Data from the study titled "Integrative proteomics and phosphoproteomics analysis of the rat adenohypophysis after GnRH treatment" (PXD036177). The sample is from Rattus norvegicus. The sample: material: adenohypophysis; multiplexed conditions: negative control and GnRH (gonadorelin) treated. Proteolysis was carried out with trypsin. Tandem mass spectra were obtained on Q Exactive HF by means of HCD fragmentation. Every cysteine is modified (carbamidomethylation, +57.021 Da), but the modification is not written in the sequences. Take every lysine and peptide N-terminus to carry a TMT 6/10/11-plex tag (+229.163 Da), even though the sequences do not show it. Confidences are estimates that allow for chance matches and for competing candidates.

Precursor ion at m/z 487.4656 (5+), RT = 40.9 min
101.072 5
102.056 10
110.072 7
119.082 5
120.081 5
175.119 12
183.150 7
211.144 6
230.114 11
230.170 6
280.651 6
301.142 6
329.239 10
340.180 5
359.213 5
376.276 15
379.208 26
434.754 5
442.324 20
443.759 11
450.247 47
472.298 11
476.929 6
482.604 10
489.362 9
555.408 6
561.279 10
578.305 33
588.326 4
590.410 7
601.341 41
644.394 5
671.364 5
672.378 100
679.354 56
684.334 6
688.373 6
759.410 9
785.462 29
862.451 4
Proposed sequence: VLLDGEPLVQYDHHYLHR
Certainty: fairly high
Error: +4.6 ppm
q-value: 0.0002
Residues the ladder does not order: D4-L8, V9-D12, Y15-H17
Peaks accounted for: 442.324: b2 | 175.119: y1 | 102.056: E immonium | 329.239: b1 | 110.072: H immonium | 684.334: y10++ | 230.170: cleaved tag | 555.408: b3 | 101.072: Q immonium | 862.451: y6 | 588.326: y4